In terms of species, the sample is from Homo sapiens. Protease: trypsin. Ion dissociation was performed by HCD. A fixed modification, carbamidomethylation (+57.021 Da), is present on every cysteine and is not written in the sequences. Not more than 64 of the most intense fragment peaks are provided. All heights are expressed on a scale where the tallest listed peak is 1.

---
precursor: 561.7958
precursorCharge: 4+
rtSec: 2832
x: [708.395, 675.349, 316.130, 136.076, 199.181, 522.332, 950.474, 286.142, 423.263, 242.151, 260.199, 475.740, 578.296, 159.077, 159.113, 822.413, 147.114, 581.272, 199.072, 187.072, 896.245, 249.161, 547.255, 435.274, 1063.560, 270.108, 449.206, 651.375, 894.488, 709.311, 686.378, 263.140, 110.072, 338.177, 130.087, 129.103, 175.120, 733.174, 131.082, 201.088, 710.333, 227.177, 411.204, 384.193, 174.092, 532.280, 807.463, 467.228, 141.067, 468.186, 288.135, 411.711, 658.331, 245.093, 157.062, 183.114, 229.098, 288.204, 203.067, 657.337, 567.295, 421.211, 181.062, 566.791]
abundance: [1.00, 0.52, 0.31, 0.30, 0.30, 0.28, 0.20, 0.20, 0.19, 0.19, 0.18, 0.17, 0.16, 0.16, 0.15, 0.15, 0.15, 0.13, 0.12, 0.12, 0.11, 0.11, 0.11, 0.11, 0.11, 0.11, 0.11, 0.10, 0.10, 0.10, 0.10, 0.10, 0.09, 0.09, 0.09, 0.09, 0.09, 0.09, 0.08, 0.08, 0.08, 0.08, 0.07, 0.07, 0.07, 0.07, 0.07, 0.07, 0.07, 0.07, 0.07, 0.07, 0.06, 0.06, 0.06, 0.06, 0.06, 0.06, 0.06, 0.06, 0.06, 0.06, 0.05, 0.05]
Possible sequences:
* SDQHIQLQLSAESVGEVYIK [firm]
PTMs: none
Calculated mass: 2243.1434 Da
Precursor error: +4.8 ppm
Protein's organism: Homo sapiens
Fragment annotation:
- y1+, 147.114
- y2+, 260.199
- y3+, 423.263
- y4+, 522.332
- y5+, 651.375
- y6+, 708.395
- y7+, 807.463
- y8+, 894.488
- b2+, 203.067
- b4+, 468.186
- b5+, 581.272
- b7+, 822.413
- b7++, 411.711
- b8+, 950.474
- b8++, 475.740
- b9+, 1063.560
- b9++, 532.280
- y1-H2O+, 129.103
- y1-NH3+, 130.087
- b8-NH3++, 467.228
- b10-H2O++, 566.791
- int. SA-CO, 131.082
- int. SA-H2O, 141.067
- int. SA, 159.077
- int. GE, 187.072
- int. AE, 201.088
- int. IQ, 242.151
- int. VY, 263.140
- int. VGE, 286.142
- int. GEVY, 449.206
- immonium H, 110.072
- immonium Y, 136.076
- b10-H2O++ isotope, 567.295